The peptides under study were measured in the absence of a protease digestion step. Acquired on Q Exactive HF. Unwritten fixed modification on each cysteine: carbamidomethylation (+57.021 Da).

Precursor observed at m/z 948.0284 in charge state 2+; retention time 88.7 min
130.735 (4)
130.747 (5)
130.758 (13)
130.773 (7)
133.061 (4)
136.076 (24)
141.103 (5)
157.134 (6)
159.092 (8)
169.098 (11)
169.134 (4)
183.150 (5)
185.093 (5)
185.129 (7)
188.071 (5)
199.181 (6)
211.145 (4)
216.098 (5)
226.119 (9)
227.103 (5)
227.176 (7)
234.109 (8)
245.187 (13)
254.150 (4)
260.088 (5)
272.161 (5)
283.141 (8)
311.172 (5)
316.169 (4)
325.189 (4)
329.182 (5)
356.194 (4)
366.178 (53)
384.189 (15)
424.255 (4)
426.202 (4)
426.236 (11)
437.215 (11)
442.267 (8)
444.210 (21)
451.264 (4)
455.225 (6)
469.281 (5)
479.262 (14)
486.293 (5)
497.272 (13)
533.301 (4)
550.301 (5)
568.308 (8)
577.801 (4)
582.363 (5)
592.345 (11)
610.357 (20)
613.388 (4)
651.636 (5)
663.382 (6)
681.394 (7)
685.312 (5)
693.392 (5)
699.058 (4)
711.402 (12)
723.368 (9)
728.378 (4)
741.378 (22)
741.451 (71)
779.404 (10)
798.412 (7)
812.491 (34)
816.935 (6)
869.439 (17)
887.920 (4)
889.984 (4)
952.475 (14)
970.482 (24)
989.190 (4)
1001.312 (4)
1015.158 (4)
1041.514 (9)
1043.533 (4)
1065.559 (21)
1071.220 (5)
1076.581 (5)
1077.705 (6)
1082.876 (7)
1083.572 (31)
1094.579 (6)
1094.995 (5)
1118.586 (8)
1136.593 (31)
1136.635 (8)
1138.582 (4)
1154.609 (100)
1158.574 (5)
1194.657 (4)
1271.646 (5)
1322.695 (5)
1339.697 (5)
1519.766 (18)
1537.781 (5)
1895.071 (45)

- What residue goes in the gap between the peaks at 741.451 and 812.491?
  The separation is 71.040, consistent with alanine (A) at residue mass 71.037.

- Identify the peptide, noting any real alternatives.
  ALSGDPSIQTLAPAGGTLLL - high, 99%

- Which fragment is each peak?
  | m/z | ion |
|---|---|
| 141.103 | int. AP-CO |
| 157.134 | a2 |
| 169.098 | int. AP |
| 185.093 | int. PS |
| 185.129 | b2 |
| 216.098 | int. GGT |
| 226.119 | int. PAG |
| 227.176 | y2-H2O |
| 245.187 | y2 |
| 254.150 | b3-H2O |
| 260.088 | int. SGD |
| 272.161 | b3 |
| 283.141 | int. PAGG |
| 311.172 | b4-H2O |
| 329.182 | b4 |
| 384.189 | int. PAGGT |
| 426.202 | b5-H2O |
| 426.236 | int. PSIQ |
| 444.210 | b5 |
| 497.272 | int. PAGGTL |
| 723.368 | b8-H2O |
| 741.378 | b8 |
| 741.451 | y8 |
| 812.491 | y9 |
| 869.439 | b9 |
| 952.475 | b10-H2O |
| 970.482 | b10 |
| 1065.559 | b11-H2O |
| 1083.572 | b11 |
| 1136.593 | b12-H2O |
| 1154.609 | b12 |
| 1322.695 | b14 |
| 1519.766 | b17-H2O |
| 1537.781 | b17 |

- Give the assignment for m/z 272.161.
  m/z 272.161 represents b3, namely the first 3 residues (ALS), charge 1+.

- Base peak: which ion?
  That peak, m/z 1154.609, is b12: the first 12 residues (ALSGDPSIQTLA), charge 1+.